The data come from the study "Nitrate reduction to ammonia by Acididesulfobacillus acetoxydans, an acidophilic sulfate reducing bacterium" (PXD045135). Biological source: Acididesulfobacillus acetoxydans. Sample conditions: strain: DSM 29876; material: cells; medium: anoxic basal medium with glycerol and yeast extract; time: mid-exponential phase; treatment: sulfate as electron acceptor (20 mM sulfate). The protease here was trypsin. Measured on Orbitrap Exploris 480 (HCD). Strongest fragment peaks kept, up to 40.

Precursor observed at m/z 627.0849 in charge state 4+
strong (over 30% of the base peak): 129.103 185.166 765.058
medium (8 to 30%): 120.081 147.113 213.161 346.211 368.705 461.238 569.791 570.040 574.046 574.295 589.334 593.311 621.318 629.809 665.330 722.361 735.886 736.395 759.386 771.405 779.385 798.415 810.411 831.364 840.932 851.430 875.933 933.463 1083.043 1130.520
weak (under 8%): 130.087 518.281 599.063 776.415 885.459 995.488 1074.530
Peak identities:
| m/z | ion |
|---|---|
| 120.081 | immonium F |
| 129.103 | y1-H2O |
| 130.087 | y1-NH3 |
| 147.113 | y1 |
| 185.166 | a2 |
| 213.161 | b2 |
| 346.211 | y3 |
| 368.705 | y6^2 |
| 461.238 | y4 |
| 518.281 | y9^2 |
| 574.046 | y20^4 |
| 574.295 | y20^4 13C |
| 589.334 | y5 |
| 722.361 | y19^3 |
| 735.886 | b13^2 |
| 765.058 | y20^3 |
| 771.405 | b14^2 |
| 851.430 | y7 |
| 875.933 | y15-H2O^2 |
| 885.459 | b16^2 |
| 933.463 | y16^2 |
| 1074.530 | y19-NH3^2 |
| 1083.043 | y19^2 |
Likeliest peptide: IVKGEIPAREDFDALDFKDAQK, 0.99
Elemental formula: C112H177N29O36
Calculated monoisotopic mass: 2504.2911 Da
Precursor mass error: +7.7 ppm
Matched intensity: 73%
Cleavages seen: 11 of 21
Source protein: Uncharacterized protein (DEACI_0292, A0A8S0XAB8)
Position in protein: 74-95